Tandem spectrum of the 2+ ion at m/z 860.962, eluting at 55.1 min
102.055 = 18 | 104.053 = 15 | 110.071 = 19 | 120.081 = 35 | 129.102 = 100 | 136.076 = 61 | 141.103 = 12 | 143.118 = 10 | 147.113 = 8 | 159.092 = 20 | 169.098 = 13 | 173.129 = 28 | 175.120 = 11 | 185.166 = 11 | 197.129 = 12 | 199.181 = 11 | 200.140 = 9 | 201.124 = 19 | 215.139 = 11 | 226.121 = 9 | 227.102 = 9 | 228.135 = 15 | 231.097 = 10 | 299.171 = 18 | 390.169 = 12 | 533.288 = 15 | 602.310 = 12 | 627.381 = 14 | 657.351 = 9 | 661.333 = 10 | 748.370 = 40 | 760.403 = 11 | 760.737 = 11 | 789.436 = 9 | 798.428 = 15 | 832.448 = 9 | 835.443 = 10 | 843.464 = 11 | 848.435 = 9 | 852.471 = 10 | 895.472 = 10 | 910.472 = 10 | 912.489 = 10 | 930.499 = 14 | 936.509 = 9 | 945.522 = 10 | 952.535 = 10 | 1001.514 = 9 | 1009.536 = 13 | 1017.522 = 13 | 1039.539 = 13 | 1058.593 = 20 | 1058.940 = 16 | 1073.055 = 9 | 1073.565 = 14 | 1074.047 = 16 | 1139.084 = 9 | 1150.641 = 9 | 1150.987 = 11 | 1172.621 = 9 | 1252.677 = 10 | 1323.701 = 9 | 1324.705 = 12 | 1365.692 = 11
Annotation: y1 +K = 147.113 | y7 = 895.472 | y11 = 1323.701 | b3 +AGV = 228.135 | b4 +A = 299.171 | y1-H2O = 129.102 | a3 = 200.140 | imm(E) = 102.055 | imm(M) = 104.053 | imm(F) = 120.081 | y11+i = 1324.705
Proposed peptide: AGVAVDSILDMEILFK (confidence 90%)
Formula: C78H129N17O24S
Backbone bonds with an ion: 5 of 15
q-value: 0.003
Source protein: methylmalonyl-CoA mutase (Amuc_1983, B2UNS8)
Location: 130-145
Species: Akkermansia muciniphila
Observed mass: 1719.909 Da
Residues whose order the peaks leave open: A1-V3, D6-L9, D10-F15

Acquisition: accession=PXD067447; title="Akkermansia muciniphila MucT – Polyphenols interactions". The biological material was derived from Akkermansia muciniphila ATCC BAA-835. The sample: strain: MucT (ATCC BAA-835); material: cells; medium: basal medium; treatment: vehicle control; time: 12 h. enzyme=trypsin. Acquired on Orbitrap Exploris 480 with HCD.